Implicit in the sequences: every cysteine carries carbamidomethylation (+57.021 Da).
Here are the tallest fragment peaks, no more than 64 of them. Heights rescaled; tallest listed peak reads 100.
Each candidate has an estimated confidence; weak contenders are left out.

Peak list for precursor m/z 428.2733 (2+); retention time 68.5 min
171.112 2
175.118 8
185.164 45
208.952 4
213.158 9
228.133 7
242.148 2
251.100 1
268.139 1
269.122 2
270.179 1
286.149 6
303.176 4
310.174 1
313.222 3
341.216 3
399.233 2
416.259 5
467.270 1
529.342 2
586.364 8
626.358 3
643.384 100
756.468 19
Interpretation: VLGGLIQR, 99%
PTMs: none
Formula: C38H70N12O10
Calculated mass: 854.5338 Da
Order not shown by the fragments: none
Assigned peaks: 643.384 (y6), 185.164 (a2), 756.468 (y7), 213.158 (b2), 586.364 (y5), 175.118 (y1), 228.133 (internal LGG), 286.149 (y2-NH3), 416.259 (y3), 303.176 (y2), 341.216 (internal LGGL), 626.358 (y6-NH3), 171.112 (internal LG), 529.342 (y4), 399.233 (y3-NH3), 242.148 (internal IQ), 270.179 (b3)

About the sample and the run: Digestion of the proteins employed trypsin. Instrument for these spectra: Q Exactive.